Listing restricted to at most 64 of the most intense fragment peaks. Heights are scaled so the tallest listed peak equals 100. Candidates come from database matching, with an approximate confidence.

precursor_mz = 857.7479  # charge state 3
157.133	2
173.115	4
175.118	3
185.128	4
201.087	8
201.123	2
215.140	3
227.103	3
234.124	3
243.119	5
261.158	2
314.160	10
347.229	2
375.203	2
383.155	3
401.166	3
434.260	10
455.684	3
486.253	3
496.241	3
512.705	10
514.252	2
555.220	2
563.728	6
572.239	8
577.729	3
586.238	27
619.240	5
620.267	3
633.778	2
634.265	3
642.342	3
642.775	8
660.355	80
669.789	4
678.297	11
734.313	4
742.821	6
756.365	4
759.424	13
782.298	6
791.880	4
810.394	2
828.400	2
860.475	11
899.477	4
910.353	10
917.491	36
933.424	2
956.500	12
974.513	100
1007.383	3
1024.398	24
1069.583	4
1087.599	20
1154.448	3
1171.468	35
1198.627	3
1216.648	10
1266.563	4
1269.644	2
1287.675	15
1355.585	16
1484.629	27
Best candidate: KMDDEYQNFLAELGGTVPESSLK [0.99]
PTMs: none; Calculated mass: 2570.2210 Da; Observed mass: 2570.222 Da; Order not shown by the fragments: K1-E5, P18-E19, S21-K23
Fragment ions: {"347.229": "y3", "434.260": "y4", "660.355": "y6", "759.424": "y7", "860.475": "y8", "917.491": "y9", "974.513": "y10", "1087.599": "y11", "1216.648": "y12", "1287.675": "y13", "619.240": "b5", "782.298": "b6", "910.353": "b7", "455.684": "b7++", "1024.398": "b8", "512.705": "b8++", "1171.468": "b9", "586.238": "b9++", "642.775": "b10++", "1355.585": "b11", "678.297": "b11++", "1484.629": "b12", "742.821": "b12++", "642.342": "y6-H2O", "899.477": "y9-H2O", "956.500": "y10-H2O", "1069.583": "y11-H2O", "1198.627": "y12-H2O", "243.119": "b2-NH3", "1007.383": "b8-NH3", "1154.448": "b9-NH3", "577.729": "b9-NH3++", "633.778": "b10-H2O++", "634.265": "b10-NH3++", "669.789": "b11-NH3++", "734.313": "b12-NH3++", "157.133": "int(LA-CO)", "185.128": "int(LA)", "201.087": "int(AE)", "201.123": "int(TV)", "227.103": "int(PE)", "261.158": "int(FL)", "375.203": "int(NFL)", "401.166": "int(PESS)", "514.252": "int(PESSL)"}

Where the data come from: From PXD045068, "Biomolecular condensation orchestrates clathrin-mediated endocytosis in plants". Species of origin: Arabidopsis thaliana. Sample conditions: strain: PSB-D; material: cell suspension culture. The digestion used trypsin. The peptides were measured on Q Exactive.